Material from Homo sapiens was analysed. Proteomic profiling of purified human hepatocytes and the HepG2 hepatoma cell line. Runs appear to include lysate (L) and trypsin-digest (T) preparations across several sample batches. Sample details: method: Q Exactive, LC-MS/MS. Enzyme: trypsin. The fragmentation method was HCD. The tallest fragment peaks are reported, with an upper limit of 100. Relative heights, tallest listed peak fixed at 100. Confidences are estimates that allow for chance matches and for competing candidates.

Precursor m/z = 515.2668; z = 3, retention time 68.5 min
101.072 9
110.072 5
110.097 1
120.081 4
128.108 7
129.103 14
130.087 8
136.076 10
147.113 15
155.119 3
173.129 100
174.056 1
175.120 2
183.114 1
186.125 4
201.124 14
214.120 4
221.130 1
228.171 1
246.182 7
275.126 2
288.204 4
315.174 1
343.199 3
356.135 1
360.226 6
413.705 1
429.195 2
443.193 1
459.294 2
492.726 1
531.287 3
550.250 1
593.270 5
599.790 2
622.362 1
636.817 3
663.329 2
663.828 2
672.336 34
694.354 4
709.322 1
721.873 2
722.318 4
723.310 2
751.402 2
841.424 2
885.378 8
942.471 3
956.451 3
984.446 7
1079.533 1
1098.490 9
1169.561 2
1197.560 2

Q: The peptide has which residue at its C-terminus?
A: Lysine, written K.

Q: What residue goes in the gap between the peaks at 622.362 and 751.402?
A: The residue mass of glutamate (E) is 129.043, which matches the gap of 129.040.

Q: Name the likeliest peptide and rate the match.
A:
1. TVASRYDEYVNVK, 0.99

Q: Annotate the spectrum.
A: 147.11 y1 | 246.18 y2 | 360.23 y3 | 459.29 y4 | 622.36 y5 | 751.40 y6 | 636.82 y10++ | 672.34 y11++ | 721.87 y12++ | 201.12 b2 | 129.10 y1-H2O | 130.09 y1-NH3 | 228.17 y2-H2O | 343.20 y3-NH3 | 663.33 y11-H2O++ | 663.83 y11-NH3++ | 183.11 b2-H2O | 173.13 a2 | 186.13 VN-CO internal | 214.12 VN internal | 136.08 immonium Y

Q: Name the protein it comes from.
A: Programmed cell death 6-interacting protein (PDCD6IP, Q8WUM4), residues 286 to 298.

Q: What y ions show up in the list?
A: y1, y2, y3, y4, y5, y6, y10, y11 and y12.